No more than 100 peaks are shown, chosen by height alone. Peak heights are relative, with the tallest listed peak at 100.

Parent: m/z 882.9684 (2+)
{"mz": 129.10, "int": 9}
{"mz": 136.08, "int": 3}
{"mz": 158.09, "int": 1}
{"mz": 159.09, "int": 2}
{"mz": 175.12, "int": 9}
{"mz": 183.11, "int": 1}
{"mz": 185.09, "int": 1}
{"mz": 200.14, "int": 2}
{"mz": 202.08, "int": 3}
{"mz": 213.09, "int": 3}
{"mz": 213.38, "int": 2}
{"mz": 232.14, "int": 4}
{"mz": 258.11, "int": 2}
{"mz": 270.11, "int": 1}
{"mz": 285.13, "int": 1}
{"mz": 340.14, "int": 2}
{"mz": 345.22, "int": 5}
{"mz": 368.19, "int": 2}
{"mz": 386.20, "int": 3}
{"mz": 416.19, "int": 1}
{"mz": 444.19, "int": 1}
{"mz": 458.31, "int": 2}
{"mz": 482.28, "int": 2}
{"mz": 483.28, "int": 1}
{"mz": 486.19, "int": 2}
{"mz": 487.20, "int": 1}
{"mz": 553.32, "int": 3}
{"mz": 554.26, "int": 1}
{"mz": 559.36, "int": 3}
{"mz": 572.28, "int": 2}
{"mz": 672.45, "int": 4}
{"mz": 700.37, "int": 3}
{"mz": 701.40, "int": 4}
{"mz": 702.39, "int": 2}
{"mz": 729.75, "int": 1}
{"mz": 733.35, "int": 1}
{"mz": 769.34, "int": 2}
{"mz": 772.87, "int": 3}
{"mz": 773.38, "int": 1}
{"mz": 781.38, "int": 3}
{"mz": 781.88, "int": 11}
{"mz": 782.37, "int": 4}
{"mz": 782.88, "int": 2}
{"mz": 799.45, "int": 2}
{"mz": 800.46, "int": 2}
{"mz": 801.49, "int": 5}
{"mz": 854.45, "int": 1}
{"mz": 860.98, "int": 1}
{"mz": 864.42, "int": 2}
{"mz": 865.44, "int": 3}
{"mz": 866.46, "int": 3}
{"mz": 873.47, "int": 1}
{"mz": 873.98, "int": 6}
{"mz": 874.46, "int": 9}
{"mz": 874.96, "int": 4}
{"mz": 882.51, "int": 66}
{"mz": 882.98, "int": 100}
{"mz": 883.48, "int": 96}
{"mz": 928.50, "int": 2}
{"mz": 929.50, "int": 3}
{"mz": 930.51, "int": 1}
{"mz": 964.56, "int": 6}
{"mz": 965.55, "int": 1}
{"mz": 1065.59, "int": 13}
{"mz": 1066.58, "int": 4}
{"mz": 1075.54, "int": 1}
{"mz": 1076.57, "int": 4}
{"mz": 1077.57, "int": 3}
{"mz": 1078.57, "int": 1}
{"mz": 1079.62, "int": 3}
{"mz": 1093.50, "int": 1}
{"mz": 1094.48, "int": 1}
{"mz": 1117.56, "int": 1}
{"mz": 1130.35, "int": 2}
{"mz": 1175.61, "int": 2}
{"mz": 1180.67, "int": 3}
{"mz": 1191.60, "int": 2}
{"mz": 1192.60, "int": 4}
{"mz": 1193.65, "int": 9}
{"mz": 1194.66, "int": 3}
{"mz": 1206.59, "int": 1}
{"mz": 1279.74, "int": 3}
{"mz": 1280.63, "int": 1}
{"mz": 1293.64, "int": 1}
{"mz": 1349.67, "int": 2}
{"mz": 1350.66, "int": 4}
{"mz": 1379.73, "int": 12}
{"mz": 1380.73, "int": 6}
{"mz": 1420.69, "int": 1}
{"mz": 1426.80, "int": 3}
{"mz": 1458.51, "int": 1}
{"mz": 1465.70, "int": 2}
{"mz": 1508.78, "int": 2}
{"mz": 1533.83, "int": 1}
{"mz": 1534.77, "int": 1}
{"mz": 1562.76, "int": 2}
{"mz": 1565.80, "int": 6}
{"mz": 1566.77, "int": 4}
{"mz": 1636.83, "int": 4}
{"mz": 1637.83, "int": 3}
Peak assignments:
ion	m/z
Imm-Y	136.08
y1-17	158.09
Imm-W	159.09
y1	175.12
b2-17	183.11
b2	200.14
y2	232.14
internal-AGE	258.11
y3	345.22
b4-18	368.19
b4	386.20
internal-WQT	416.19
internal-EWQ	444.19
y4	458.31
y5	559.36
b5	572.28
y6	672.45
y7	801.49
precursor-17^2+	874.46
precursor-17^2+ M+1	874.96
y8	964.56
y9	1065.59
b9	1093.50
y10	1193.65
y10 M+1	1194.66
b10	1206.59
y11	1379.73
y11 M+1	1380.73
b12	1420.69
y12	1508.78
y13	1565.80
y14	1636.83
y14 M+1	1637.83
Putative IDs:
#1 KAGEWQTYEITLIGR (confident, 99%)
Chemical formula: C80H125N21O24 | Mass error: +0.9 ppm | Bonds covered: 14 of 14 | Observed mass: 1763.922 Da
Likely co-fragmented peptide: SNPDGTDFEVFAHGLR, charge 2, m/z 881.41; its peaks: b2 202.08, y4 482.28, y5 553.32, y7 799.45, y8 928.50

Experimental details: In terms of species, the sample is from Maribacter sp. MAR_2009_72. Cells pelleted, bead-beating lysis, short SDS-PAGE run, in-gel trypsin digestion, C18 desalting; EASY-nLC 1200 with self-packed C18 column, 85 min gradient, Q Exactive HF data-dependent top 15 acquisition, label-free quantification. Experimental condition: strain: MAR_2009_72 (DSM 29384); material: cells; medium: HaHa_100V with 0.3 g/L casamino acids; treatment: galactose; dose: 2 g/L; time: harvest at OD600 0.25. Digested with trypsin. MS instrument: Q Exactive HF | fragmentation: HCD.